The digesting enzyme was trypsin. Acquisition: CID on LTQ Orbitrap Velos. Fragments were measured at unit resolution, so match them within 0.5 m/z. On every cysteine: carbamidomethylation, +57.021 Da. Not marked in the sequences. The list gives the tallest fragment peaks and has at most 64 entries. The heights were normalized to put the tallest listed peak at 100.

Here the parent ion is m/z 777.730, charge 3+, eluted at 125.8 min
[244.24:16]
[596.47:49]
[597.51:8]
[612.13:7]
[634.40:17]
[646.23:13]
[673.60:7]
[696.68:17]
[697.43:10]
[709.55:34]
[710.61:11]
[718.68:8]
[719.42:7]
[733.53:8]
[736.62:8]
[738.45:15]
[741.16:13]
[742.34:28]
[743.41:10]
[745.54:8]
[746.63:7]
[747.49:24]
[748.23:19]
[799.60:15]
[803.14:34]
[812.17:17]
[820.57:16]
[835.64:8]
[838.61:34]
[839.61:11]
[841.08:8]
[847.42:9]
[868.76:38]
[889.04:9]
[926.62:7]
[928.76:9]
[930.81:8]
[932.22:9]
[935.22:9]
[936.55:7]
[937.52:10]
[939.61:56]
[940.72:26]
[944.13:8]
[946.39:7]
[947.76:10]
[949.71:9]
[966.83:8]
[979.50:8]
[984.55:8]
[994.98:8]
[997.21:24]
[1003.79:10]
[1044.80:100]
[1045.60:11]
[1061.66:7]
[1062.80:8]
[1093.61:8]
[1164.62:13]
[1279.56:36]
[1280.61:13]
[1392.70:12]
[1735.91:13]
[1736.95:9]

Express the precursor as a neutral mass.
Applying (m/z − 1.00728) × 3 yields 2330.168 Da.

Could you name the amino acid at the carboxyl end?
K = lysine.

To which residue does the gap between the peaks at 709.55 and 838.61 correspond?
The match is glutamate (E): gap 129.06, residue mass 129.04.

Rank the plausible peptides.
FVCQVWDSAADITEIPVGVPK
Est. probability: 0.99

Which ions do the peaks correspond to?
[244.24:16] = y2
[596.47:49] = y6
[597.51:8] = y6 isotope
[612.13:7] = none
[634.40:17] = b5
[646.23:13] = none
[673.60:7] = none
[696.68:17] = none
[697.43:10] = none
[709.55:34] = y7
[710.61:11] = y7 isotope
[718.68:8] = none
[719.42:7] = none
[733.53:8] = none
[736.62:8] = none
[738.45:15] = b13-H2O++
[741.16:13] = none
[742.34:28] = none
[743.41:10] = none
[745.54:8] = none
[746.63:7] = none
[747.49:24] = b13++ or y15-H2O++
[748.23:19] = none
[799.60:15] = none
[803.14:34] = b14-H2O++
[812.17:17] = b14++
[820.57:16] = y8-H2O or b6
[835.64:8] = none
[838.61:34] = y8
[839.61:11] = y8 isotope
[841.08:8] = none
[847.42:9] = none
[868.76:38] = b15++
[889.04:9] = none
[926.62:7] = none
[928.76:9] = none
[930.81:8] = none
[932.22:9] = none
[935.22:9] = none
[936.55:7] = none
[937.52:10] = none
[939.61:56] = y9
[940.72:26] = y9 isotope
[944.13:8] = none
[946.39:7] = none
[947.76:10] = none
[949.71:9] = none
[966.83:8] = b17++
[979.50:8] = none
[984.55:8] = none
[994.98:8] = b18++
[997.21:24] = none
[1003.79:10] = none
[1044.80:100] = b19++
[1045.60:11] = none
[1061.66:7] = none
[1062.80:8] = none
[1093.61:8] = b9
[1164.62:13] = b10
[1279.56:36] = b11
[1280.61:13] = b11 isotope
[1392.70:12] = b12
[1735.91:13] = b15
[1736.95:9] = b15 isotope

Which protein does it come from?
LD15586p (l(2)k09913, Q7K274), residues 245 to 265.

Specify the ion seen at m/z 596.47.
m/z 596.47, ion y6, the last 6 residues (PVGVPK), charge 1+.

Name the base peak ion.
m/z 1044.80 corresponds to b19++, i.e. the first 19 residues (FVCQVWDSAADITEIPVGV), charge 2+.

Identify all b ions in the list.
b5, b9, b10, b11, b12, b14, b15, b17, b18 and b19.